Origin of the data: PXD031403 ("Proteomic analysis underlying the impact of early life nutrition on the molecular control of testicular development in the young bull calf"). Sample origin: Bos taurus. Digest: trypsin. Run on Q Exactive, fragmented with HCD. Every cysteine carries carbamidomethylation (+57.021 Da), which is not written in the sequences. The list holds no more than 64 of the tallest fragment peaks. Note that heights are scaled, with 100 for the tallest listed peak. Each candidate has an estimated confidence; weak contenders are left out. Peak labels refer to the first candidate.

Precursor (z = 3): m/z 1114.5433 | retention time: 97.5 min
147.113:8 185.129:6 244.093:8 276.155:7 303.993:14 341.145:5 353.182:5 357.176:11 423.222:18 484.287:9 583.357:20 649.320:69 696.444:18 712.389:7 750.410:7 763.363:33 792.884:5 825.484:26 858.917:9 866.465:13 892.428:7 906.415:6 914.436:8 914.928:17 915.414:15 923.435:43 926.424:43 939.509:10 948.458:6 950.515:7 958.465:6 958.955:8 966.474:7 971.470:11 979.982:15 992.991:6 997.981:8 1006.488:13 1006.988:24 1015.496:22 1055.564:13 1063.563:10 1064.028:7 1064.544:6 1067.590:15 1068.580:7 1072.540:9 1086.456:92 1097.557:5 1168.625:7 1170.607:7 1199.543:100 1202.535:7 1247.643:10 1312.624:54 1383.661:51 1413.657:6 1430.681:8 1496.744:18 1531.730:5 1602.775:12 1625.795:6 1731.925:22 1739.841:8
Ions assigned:
y1	147.113
internal LA	185.129
internal EN	244.093
y2	276.155
internal NPE	341.145
internal LEN	357.176
y3	423.222
b4	484.287
b5	583.357
y5	649.320
b6	696.444
y6	763.363
b14-H2O 2+	792.884
b7	825.484
b15 2+	858.917
b16-H2O 2+	914.436
b16-NH3 2+	914.928
b16 2+	923.435
y7	926.424
b17-NH3 2+	971.470
b17 2+	979.982
b18-H2O 2+	1006.488
b18-NH3 2+	1006.988
b18 2+	1015.496
b9	1067.590
y8	1086.456
b10	1168.625
y9	1199.543
y10	1312.624
y11	1383.661
b12-NH3	1413.657
b12	1430.681
y12	1496.744
b13	1531.730
b14	1602.775
y13	1625.795
y14	1739.841
Peptide call: IRVDVLENQTM[Oxidation]DTANELAILCYNPEFEK
Confidence in the match: very high, 99%
Matched intensity: 78% | Backbone bonds with an ion: 21 of 27 | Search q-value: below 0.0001 | Precursor neutral mass: 3340.608 Da | Order taken from the database: I1-D4, N8-Q9, M11-D12, P24-E25